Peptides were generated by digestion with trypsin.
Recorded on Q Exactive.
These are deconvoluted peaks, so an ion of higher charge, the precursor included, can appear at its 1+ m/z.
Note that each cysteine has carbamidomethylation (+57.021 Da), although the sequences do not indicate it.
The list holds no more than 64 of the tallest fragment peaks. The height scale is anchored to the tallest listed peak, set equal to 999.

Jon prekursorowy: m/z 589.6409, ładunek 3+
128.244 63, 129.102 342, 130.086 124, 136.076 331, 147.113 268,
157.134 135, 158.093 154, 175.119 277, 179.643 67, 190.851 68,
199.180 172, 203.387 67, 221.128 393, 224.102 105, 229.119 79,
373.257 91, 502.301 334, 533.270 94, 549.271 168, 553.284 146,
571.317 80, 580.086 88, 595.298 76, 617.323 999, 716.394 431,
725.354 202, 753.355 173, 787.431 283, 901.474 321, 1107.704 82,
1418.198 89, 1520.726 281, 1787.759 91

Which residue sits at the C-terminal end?
R, that is, arginine.

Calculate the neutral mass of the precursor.
1765.901 Da, which is the difference m/z − 1.00728 multiplied by 3.

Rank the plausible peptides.
GYKEAGFLNAVDEVVR
Assignment confidence: 99%
Could also be: none in contention

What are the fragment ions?
136.076 Imm-Y, 158.093 y1-NH3, 175.119 y1, 229.119 internal EV, 373.257 y3, 502.301 y4, 549.271 b5, 617.323 y5, 716.394 y6, 753.355 b7, 787.431 y7, 901.474 y8

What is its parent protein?
Glutamate--cysteine ligase, chloroplastic (GSH1, P46309), residues 477 to 492; the same sequence is also encoded elsewhere (other genes: 3).

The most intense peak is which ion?
Ion: y5. m/z: 617.323. Corresponds to the last 5 residues (DEVVR), charge 1+.